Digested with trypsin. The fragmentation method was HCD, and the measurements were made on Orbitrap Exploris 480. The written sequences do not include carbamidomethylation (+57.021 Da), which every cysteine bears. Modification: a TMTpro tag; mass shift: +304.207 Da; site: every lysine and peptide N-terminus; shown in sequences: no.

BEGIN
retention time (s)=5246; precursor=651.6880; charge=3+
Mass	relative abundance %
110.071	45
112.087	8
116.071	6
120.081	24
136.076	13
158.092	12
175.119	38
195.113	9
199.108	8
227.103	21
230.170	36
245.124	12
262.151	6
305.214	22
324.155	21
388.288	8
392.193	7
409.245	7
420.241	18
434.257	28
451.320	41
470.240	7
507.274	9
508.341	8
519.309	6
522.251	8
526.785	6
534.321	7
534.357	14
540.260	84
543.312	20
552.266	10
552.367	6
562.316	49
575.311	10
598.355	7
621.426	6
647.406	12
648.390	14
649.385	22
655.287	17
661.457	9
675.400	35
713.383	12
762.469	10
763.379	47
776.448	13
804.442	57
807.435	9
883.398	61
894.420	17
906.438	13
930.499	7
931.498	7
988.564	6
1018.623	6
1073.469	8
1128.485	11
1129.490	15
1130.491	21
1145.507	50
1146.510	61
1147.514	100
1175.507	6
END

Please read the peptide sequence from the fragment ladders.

The neutral mass calculated from the precursor m/z 651.6880 and charge 3+ is 1952.042 Da.

y ladder (C-terminus first), start = water + proton (19.018):
y1 451.320: +432.302 = K(+304.21)
y2 598.355: +147.035 = M(+15.99)
y3 713.383: +115.028 = D
What is left from the last y ion to MH+: 1239.67 = residues not identified by this step

b ladder as read from the N-terminus, with a proton (1.007) as the base:
b1 434.257: +433.250 = E with the terminal +304.21
b2 562.316: +128.059 = Q
b3 675.400: +113.084 = L/I
b4 804.442: +129.042 = E

The complement of y 713.383 lies 436.23 from b 804.442: residues not identified by this step

Combined: EQLE{436.23}DM(+15.99)K. These steps give only the mass of each gap. Leu and Ile weigh the same, so both are written L.

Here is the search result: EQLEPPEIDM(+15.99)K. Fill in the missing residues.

436.23 = PPEI (calculated 436.232)
Calculated mass 1952.042 Da; observed 1952.042 Da.

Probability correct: 0.99
Peaks accounted for: 804.44 b4; 562.32 b2; 451.32 y1; 675.40 b3; 434.26 b1; 649.39 y3-CH4SO; 305.21 whole tag; 324.16 internal EPP; 543.31 y7-CH4SO²⁺; 534.36 y2-CH4SO; 776.45 a4; 647.41 a3; 713.38 y3; 762.47 y4-CH4SO; 575.31 y7²⁺; 552.27 internal PPEID; 507.27 y10³⁺; 598.36 y2; 534.32 a2; 988.56 y6-CH4SO; 526.79 y6²⁺